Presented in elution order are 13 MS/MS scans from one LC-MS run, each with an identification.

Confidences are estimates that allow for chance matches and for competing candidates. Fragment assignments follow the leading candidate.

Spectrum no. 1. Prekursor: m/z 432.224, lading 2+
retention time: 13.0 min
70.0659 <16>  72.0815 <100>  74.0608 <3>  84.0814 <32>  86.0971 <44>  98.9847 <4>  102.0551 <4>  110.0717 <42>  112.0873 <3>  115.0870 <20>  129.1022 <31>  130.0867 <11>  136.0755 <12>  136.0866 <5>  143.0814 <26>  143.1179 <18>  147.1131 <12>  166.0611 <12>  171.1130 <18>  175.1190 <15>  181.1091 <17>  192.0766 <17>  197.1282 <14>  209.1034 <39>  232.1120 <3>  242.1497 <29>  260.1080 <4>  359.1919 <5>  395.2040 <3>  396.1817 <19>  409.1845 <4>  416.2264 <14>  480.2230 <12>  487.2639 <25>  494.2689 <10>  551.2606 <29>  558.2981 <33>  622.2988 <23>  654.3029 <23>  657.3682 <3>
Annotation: 72.0815 is imm(V), 112.0873 is imm(R-NH3), 115.0870 is a2, 143.0814 is b2, 175.1190 is y1, 242.1497 is b3, 409.1845 is y3, 416.2264 is y4-CH4SO, 480.2230 is y4, 487.2639 is y5-CH4SO, 551.2606 is y5, 558.2981 is y6-CH4SO, 622.2988 is y6, 657.3682 is y7-CH4SO
Peptide candidates: {"AAVAAASM[Oxidation]R": "99%"}
Chemical formula: C34H62N12O12S
Intensity explained: 45%

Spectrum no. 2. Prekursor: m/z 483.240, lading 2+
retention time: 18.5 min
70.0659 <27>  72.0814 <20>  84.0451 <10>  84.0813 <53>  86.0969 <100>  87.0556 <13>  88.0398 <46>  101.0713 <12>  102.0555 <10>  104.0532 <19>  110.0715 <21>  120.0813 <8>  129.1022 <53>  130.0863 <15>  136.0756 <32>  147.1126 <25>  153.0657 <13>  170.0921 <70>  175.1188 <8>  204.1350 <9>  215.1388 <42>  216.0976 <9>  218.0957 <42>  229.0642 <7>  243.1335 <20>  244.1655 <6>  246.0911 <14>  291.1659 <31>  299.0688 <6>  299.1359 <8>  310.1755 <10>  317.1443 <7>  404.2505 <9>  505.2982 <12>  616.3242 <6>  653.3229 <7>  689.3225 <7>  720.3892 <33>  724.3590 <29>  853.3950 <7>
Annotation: 84.0451 is imm(Q-NH3), 84.0813 is imm(K-NH3), 86.0969 is imm(L/I), 87.0556 is a1, 101.0713 is imm(Q), 104.0532 is imm(M), 129.1022 is y1-H2O, 130.0863 is y1-NH3, 147.1126 is y1, 204.1350 is y2, 218.0957 is a2, 229.0642 is b2-NH3, 246.0911 is b2, 291.1659 is y3, 299.1359 is int. SQT-H2O, 317.1443 is int. SQT, 404.2505 is y4, 505.2982 is y5, 616.3242 is y6-NH3, 720.3892 is y7
Peptide candidates: {"NMSQTISGK": "99%"}
Chemical formula: C38H68N12O15S
Intensity explained: 54%

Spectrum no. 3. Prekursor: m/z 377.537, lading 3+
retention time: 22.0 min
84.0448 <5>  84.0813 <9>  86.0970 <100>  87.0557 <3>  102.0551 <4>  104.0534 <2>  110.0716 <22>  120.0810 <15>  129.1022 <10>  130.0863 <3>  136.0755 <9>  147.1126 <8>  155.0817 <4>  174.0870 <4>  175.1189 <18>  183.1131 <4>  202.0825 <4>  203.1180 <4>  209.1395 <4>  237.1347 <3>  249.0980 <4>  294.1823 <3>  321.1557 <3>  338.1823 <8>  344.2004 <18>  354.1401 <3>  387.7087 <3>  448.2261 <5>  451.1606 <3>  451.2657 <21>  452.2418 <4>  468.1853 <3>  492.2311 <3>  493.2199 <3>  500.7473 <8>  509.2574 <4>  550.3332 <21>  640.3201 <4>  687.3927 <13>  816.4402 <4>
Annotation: 84.0448 is imm(E-H2O), 86.0970 is imm(L/I), 87.0557 is imm(N), 102.0551 is imm(E), 110.0716 is imm(H), 136.0755 is imm(Y), 174.0870 is int. NS-CO, 175.1189 is y1, 202.0825 is int. NS, 209.1395 is int. HV-CO, 237.1347 is int. HV, 321.1557 is y2-NH3, 338.1823 is y2, 344.2004 is y5^2, 354.1401 is int. SEH, 451.2657 is y3, 452.2418 is y7^2, 468.1853 is int. NSEH, 500.7473 is y8-NH3^2, 509.2574 is y8^2, 550.3332 is y4, 687.3927 is y5, 816.4402 is y6
Peptide candidates: {"INSEHVIYR": "99%"}
Chemical formula: C50H79N15O15
Intensity explained: 76%

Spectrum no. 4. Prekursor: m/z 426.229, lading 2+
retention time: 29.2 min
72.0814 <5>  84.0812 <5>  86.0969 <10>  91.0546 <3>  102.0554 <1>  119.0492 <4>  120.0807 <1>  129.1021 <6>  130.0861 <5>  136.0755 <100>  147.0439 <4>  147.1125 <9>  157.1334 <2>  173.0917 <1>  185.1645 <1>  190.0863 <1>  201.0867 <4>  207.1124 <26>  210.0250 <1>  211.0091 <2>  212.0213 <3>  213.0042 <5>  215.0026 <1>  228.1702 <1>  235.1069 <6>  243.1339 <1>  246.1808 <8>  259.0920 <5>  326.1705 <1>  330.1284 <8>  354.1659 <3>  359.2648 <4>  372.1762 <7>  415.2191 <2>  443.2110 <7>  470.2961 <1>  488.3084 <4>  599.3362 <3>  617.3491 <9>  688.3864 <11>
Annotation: 72.0814 is imm(V), 84.0812 is imm(K-NH3), 86.0969 is imm(L/I), 102.0554 is imm(E), 129.1021 is y1-H2O, 130.0861 is y1-NH3, 136.0755 is imm(Y), 147.1125 is y1, 173.0917 is int. AE-CO, 201.0867 is int. AE, 207.1124 is a2, 228.1702 is y2-H2O, 235.1069 is b2, 243.1339 is int. EL, 246.1808 is y2, 259.0920 is int. EE, 330.1284 is int. AEE, 354.1659 is int. EEL-H2O, 359.2648 is y3, 372.1762 is int. EEL, 443.2110 is int. AEEL, 470.2961 is y4-H2O, 488.3084 is y4, 599.3362 is y5-H2O, 617.3491 is y5, 688.3864 is y6
Peptide candidates: {"YAEELVK": "99%"}
Chemical formula: C39H62N8O13
Intensity explained: 89%

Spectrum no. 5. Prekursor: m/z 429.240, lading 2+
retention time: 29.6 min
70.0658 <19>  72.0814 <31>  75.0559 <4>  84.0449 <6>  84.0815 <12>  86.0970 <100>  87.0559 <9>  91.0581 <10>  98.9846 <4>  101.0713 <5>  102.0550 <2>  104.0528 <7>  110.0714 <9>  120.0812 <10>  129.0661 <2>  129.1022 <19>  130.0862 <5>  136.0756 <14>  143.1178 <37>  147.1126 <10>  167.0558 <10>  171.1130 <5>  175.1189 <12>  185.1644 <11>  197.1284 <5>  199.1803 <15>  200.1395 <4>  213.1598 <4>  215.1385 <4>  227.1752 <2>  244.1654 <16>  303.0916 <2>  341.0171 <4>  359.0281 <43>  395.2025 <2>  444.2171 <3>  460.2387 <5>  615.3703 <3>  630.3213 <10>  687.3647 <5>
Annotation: 70.0658 is imm(P), 84.0449 is imm(E-H2O), 84.0815 is imm(K-NH3), 86.0970 is imm(L/I), 87.0559 is imm(N), 102.0550 is imm(E), 129.1022 is y1-H2O, 130.0862 is y1-NH3, 143.1178 is a2, 147.1126 is y1, 171.1130 is b2, 244.1654 is y2, 460.2387 is y4, 687.3647 is y6
Peptide candidates: {"GINLSEPK": "95%"}
Chemical formula: C37H64N10O13
Intensity explained: 52%

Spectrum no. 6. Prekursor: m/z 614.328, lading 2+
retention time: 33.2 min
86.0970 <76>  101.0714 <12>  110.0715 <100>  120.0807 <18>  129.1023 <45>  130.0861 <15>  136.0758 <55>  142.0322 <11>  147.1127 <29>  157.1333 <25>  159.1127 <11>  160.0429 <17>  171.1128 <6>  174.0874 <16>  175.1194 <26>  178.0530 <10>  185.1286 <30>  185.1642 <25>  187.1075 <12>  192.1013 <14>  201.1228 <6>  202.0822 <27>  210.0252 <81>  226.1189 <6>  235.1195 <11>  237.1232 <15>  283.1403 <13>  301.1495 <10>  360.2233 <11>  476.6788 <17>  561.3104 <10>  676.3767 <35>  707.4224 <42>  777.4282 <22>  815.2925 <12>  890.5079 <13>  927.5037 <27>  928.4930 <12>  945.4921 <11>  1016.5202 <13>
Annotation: 86.0970 is imm(L/I), 110.0715 is imm(H), 129.1023 is y1-H2O, 130.0861 is y1-NH3, 136.0758 is imm(Y), 147.1127 is y1, 159.1127 is int. SV-CO, 174.0874 is a2, 187.1075 is int. SV, 202.0822 is b2, 235.1195 is int. PH, 283.1403 is b3-H2O, 301.1495 is b3, 360.2233 is y3, 561.3104 is int. PHLNV, 707.4224 is y6, 927.5037 is y8
Peptide candidates: {"NSVGYPHLNVK": "99%"}
Chemical formula: C55H86N16O16
Intensity explained: 54%
Another precursor seems to contribute: HNNC[Carbamidomethyl]MASHLTPAVYAR [z=3] - 175.1194 is y1, 676.3767 is y6, 777.4282 is y7, 815.2925 is b7, 890.5079 is y8

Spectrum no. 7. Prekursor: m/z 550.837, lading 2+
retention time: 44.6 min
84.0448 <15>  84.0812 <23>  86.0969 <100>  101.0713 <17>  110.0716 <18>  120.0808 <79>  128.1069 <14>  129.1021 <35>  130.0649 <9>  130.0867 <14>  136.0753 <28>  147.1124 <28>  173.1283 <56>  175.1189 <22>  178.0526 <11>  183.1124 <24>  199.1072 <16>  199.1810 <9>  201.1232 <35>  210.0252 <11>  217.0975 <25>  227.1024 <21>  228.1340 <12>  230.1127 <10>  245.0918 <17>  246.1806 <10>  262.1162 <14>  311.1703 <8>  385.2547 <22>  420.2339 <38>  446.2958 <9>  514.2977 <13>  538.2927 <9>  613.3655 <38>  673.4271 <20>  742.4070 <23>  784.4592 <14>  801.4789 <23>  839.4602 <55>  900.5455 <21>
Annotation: 84.0448 is imm(Q-NH3), 84.0812 is imm(K-NH3), 86.0969 is imm(L/I), 101.0713 is imm(Q), 129.1021 is y1-H2O, 130.0867 is y1-NH3, 147.1124 is y1, 173.1283 is a2, 183.1124 is b2-H2O, 201.1232 is b2, 246.1806 is y2, 446.2958 is y4, 673.4271 is y6, 784.4592 is y7-NH3, 801.4789 is y7, 900.5455 is y8
Peptide candidates: {"VTVQNLTVVK": "99%"}
Chemical formula: C49H89N13O15
Intensity explained: 46%

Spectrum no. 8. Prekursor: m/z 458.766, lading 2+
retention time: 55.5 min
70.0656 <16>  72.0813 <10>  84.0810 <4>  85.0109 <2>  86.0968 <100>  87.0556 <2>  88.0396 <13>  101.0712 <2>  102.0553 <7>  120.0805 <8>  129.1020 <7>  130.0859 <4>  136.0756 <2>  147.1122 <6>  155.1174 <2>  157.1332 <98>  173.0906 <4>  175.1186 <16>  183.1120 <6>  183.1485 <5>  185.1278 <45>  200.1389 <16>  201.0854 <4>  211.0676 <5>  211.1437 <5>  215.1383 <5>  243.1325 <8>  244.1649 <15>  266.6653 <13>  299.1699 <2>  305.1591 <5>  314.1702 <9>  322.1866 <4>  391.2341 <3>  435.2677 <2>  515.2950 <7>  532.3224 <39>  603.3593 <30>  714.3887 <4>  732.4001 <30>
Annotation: 70.0656 is imm(P), 86.0968 is imm(L/I), 102.0553 is imm(E), 120.0805 is imm(F), 157.1332 is a2, 173.0906 is int. EA-CO, 175.1186 is y1, 183.1485 is int. PL-CO, 185.1278 is b2, 201.0854 is int. EA, 211.1437 is int. PL, 215.1383 is int. LE-CO, 243.1325 is int. LE, 266.6653 is y4^2, 305.1591 is y2-NH3, 314.1702 is b3, 322.1866 is y2, 435.2677 is y3, 515.2950 is y4-NH3, 532.3224 is y4, 603.3593 is y5, 714.3887 is y6-H2O, 732.4001 is y6
Peptide candidates: {"ALEAPLFR": "99%"}
Chemical formula: C43H69N11O11
Intensity explained: 82%

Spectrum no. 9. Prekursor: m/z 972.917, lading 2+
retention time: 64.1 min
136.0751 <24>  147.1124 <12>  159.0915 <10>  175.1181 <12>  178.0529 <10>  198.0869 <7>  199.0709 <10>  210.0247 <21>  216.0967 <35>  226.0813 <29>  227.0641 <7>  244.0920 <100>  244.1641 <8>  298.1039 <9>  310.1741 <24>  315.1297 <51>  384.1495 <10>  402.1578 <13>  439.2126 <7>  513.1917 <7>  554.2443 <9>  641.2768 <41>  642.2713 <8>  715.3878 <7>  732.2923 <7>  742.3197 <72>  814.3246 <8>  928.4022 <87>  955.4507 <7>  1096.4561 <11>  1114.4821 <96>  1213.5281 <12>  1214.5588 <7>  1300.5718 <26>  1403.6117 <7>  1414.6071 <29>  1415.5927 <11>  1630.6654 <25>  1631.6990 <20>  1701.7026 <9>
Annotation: 136.0751 is imm(Y), 147.1124 is y1, 159.0915 is imm(W), 216.0967 is a2, 226.0813 is b2-H2O, 227.0641 is b2-NH3, 244.0920 is b2, 298.1039 is b3-NH3, 310.1741 is y2, 315.1297 is b3, 384.1495 is b4-H2O, 402.1578 is b4, 439.2126 is y3, 513.1917 is b5-H2O, 554.2443 is y4, 641.2768 is y5, 642.2713 is y10-NH3^2, 742.3197 is y6, 814.3246 is b8-NH3, 928.4022 is y7, 1096.4561 is y8-H2O, 1114.4821 is y8, 1300.5718 is y10, 1414.6071 is y11
Peptide candidates: {"NEASENSVWWTSDEYK": "99%"}
Chemical formula: C85H117N21O32
Intensity explained: 80%

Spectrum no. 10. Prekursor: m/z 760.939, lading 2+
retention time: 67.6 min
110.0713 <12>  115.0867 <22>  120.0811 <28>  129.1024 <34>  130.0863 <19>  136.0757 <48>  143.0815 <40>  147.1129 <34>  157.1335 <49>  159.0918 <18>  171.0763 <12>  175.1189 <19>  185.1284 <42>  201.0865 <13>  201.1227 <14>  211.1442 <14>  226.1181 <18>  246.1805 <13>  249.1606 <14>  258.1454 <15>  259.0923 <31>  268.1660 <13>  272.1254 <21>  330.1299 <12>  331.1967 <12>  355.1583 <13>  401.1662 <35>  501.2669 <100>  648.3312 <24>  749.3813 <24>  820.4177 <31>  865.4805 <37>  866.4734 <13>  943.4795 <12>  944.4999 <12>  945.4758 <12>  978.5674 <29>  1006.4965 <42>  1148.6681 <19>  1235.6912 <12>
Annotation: 129.1024 is y1-H2O, 130.0863 is y1-NH3, 136.0757 is imm(Y), 147.1129 is y1, 157.1335 is a2, 185.1284 is b2, 246.1805 is y2, 258.1454 is int. SGL, 268.1660 is b3-H2O, 865.4805 is y7, 978.5674 is y8, 1148.6681 is y10, 1235.6912 is y11
Peptide candidates: {"ALTSGLINQTYLVK": "99%"}
Chemical formula: C69H117N17O21
Intensity explained: 37%

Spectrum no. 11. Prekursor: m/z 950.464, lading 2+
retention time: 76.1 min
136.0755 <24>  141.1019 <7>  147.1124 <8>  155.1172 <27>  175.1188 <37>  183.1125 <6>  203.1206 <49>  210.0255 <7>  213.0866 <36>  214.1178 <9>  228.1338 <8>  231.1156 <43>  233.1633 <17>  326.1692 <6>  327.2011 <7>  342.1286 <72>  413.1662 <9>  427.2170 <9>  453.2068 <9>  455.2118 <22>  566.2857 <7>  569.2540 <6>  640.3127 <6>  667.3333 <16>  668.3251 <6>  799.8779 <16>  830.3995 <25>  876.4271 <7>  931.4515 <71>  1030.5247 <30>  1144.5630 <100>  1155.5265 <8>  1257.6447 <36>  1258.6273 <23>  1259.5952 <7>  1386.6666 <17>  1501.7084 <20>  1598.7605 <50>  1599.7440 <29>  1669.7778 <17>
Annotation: 136.0755 is imm(Y), 175.1188 is y1, 203.1206 is a2, 213.0866 is int. PD, 214.1178 is int. NV, 228.1338 is int. IN, 231.1156 is b2, 327.2011 is int. INV, 342.1286 is int. PDE, 413.1662 is int. APDE, 453.2068 is y3, 455.2118 is int. PDEI, 566.2857 is y4, 569.2540 is int. PDEIN, 667.3333 is y5, 668.3251 is int. PDEINV, 799.8779 is y13^2, 830.3995 is y6, 931.4515 is y7, 1030.5247 is y8, 1144.5630 is y9, 1257.6447 is y10, 1386.6666 is y11, 1501.7084 is y12, 1598.7605 is y13, 1669.7778 is y14
Peptide candidates: {"VMAPDEINVTYTLYDR": "99%"}
Chemical formula: C84H130N20O28S
Intensity explained: 82%

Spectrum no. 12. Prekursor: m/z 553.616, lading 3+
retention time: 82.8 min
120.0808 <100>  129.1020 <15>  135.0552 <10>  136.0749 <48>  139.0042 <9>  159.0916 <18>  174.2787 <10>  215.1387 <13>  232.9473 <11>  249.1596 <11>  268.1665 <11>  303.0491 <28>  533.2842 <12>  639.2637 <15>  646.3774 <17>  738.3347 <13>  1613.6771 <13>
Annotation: 120.0808 is imm(F), 533.2842 is y5, 639.2637 is b6, 646.3774 is y6, 738.3347 is b7
Peptide candidates: {"GHVEDTVFQLMGGLR": "90%"}
Chemical formula: C72H115N21O22S
Intensity explained: 44%

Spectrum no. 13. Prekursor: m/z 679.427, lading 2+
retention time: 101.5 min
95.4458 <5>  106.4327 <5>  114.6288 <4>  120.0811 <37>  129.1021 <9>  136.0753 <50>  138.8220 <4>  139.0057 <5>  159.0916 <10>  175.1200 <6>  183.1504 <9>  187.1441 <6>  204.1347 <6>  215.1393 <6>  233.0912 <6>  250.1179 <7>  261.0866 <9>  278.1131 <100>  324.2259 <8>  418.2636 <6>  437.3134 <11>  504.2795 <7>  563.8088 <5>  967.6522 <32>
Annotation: 129.1021 is y1-H2O, 136.0753 is imm(Y), 187.1441 is int. IT-CO, 204.1347 is y2, 215.1393 is int. IT, 250.1179 is a2, 261.0866 is b2-NH3, 278.1131 is b2, 324.2259 is int. IPL, 418.2636 is y4, 437.3134 is int. IPLI, 967.6522 is y9
Peptide candidates: {"YNIPLILITLGK": "90%"}
Chemical formula: C66H112N14O16
Intensity explained: 70%

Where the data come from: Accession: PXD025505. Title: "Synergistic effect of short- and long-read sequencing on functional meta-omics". Conditions of this sample: organism: human gut metagenome; material: feces; clinical group: healthy; extract: protein fraction from sequential DNA/RNA/protein extraction, in-gel tryptic digest. The proteins had been digested by trypsin. Measurements were performed with Q Exactive HF as the instrument.